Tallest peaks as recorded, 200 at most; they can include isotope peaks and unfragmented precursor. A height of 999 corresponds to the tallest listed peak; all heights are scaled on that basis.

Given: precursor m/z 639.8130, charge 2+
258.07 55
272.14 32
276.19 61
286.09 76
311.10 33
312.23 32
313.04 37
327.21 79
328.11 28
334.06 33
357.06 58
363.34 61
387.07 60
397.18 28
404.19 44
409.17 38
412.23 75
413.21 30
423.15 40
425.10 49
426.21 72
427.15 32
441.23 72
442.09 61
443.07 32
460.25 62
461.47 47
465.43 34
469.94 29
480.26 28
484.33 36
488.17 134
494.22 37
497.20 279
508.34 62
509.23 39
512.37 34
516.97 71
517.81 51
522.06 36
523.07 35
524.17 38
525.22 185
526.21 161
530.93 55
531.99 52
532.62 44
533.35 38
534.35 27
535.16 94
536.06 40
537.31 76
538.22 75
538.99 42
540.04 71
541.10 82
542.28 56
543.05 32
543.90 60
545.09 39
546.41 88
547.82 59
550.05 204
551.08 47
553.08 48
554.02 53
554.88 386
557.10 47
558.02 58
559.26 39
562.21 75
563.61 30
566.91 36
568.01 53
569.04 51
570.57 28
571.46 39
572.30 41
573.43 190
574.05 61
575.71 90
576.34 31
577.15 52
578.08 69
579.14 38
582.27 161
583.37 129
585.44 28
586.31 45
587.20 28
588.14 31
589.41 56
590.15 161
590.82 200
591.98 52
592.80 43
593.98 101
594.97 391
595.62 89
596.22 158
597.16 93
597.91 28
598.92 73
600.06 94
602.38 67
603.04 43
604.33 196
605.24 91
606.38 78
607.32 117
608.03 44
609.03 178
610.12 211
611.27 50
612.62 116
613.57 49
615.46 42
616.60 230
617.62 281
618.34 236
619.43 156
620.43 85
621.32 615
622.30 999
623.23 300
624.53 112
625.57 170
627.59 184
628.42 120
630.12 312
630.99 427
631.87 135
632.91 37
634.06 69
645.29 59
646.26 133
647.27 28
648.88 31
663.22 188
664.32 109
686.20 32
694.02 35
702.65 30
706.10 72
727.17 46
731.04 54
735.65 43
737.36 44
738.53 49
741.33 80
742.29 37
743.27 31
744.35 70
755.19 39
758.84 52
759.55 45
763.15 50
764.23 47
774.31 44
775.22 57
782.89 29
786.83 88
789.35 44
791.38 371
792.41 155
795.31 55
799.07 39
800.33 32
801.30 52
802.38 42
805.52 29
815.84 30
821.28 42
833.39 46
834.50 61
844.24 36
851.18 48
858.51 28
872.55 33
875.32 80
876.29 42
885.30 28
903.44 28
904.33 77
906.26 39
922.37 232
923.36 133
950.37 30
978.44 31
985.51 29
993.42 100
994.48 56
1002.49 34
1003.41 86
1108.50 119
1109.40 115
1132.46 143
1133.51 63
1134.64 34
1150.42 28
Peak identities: 276.19 (y2); 286.09 (b3); 357.06 (b4); 404.19 (y3); 488.17 (b5); 497.20 (y8++); 535.16 (y4); 536.06 (y4 isotope); 554.88 (y9++); 630.99 (parent-H2O++); 646.26 (y5-NH3); 647.27 (y5-NH3 isotope); 663.22 (y5); 744.35 (b7); 791.38 (y6); 792.41 (y6 isotope); 875.32 (b8); 876.29 (b8 isotope); 922.37 (y7); 923.36 (y7 isotope); 993.42 (y8); 994.48 (y8 isotope); 1003.41 (b9); 1108.50 (y9); 1132.46 (b10); 1133.51 (b10 isotope)
Possible peptides: {"VADAMKQMQEK": "very high"}
Modifications: none
Formula: C52H91N15O18S2
Theoretical neutral mass: 1277.6108 Da
Share of listed intensity explained: 21%
Source protein: Synaptic vesicle membrane protein VAT-1 homolog (Vat1, Q62465)

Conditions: The origin of the sample is Mus musculus. Sample details: material: pulmonary artery smooth muscle cells; genotype: BMPR2 mutant, PERK conditional knockout; treatment: hypoxia. The sample was digested using trypsin. The measurements were made on Orbitrap Fusion ETD. MS2 resolution: low (0.5 m/z tolerance).